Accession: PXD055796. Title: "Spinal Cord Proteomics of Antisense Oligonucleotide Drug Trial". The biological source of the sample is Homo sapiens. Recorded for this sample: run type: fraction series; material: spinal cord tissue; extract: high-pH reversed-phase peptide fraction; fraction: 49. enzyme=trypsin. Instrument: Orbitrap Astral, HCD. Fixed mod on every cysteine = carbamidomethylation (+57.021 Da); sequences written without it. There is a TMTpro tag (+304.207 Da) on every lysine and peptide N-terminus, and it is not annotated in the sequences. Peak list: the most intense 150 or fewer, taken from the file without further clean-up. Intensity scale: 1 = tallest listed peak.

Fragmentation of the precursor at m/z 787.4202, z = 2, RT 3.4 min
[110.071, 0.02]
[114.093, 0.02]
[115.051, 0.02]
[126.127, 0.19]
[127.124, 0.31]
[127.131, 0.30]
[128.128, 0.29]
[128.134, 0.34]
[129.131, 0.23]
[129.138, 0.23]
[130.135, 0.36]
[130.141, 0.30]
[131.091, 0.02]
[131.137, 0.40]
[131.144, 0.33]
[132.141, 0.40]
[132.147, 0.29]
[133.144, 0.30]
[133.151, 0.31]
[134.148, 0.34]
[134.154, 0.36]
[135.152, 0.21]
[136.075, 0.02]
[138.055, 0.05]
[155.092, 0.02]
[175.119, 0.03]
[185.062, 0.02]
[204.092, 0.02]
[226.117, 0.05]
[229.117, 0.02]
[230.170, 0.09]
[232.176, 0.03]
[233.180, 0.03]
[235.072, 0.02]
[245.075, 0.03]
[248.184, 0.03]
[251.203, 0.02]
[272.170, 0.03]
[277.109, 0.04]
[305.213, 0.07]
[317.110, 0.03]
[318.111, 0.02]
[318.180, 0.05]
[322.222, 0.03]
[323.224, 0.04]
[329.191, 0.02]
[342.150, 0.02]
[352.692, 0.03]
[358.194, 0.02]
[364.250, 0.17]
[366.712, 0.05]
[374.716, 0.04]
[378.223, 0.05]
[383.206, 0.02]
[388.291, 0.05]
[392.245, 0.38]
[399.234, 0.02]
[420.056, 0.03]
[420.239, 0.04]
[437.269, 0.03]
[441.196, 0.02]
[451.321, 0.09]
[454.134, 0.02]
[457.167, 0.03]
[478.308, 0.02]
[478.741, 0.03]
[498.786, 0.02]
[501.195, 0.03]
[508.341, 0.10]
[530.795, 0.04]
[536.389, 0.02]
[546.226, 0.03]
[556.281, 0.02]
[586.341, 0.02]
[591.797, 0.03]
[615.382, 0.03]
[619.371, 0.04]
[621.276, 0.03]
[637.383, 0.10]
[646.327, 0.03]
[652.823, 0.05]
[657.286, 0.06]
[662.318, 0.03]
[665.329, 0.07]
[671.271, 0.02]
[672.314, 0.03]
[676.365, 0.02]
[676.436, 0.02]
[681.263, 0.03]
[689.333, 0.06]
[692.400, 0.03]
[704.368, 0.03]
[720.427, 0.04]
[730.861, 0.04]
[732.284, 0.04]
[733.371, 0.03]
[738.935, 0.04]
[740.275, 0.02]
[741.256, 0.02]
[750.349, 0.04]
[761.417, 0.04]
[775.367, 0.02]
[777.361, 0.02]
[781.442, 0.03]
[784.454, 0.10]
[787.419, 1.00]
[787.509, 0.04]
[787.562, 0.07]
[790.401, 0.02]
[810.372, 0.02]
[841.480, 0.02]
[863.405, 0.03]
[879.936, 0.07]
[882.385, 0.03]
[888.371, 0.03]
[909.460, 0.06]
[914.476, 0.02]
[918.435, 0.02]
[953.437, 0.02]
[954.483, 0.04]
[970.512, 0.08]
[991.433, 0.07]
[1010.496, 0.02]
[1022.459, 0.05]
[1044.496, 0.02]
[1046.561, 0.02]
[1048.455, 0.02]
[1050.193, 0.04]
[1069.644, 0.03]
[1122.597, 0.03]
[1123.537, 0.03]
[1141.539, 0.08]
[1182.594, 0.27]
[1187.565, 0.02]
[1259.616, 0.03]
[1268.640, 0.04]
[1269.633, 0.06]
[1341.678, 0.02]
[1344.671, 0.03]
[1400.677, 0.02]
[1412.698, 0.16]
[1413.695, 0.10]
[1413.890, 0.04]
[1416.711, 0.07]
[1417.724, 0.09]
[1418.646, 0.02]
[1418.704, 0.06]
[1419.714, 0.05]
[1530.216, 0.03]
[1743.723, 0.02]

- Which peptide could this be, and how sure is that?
  SPDEGFEGK (confidence 99%)

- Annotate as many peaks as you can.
  y(1)+ (451.32); y(2)+ (508.34); y(3)+ (637.38); y(4)+ (784.45); y(5)+ (841.48); y(6)+ (970.51); y(8)+ (1182.59); y(8)++ (591.80); b(1)+ (392.25); b(4)+ (733.37); b(5)+ (790.40); b(8)+ (1123.54); y(3)-H2O+ (619.37); a(1)+ (364.25); parent++ (787.42); intact tag (305.21); reporter (126.13); reporter (127.12); reporter (127.13); reporter (128.13); reporter (128.13); reporter (129.13); reporter (129.14); reporter (130.14); reporter (130.14); reporter (131.14); reporter (131.14); reporter (132.14); reporter (132.15); reporter (133.14); reporter (133.15); reporter (134.15); reporter (134.15); reporter (135.15)

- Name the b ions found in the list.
  b1, b4, b5 and b8.

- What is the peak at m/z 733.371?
  The peak at m/z 733.371 comes from b(4)+, that is, the first 4 residues (SPDE), charge 1+.

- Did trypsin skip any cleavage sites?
  None present.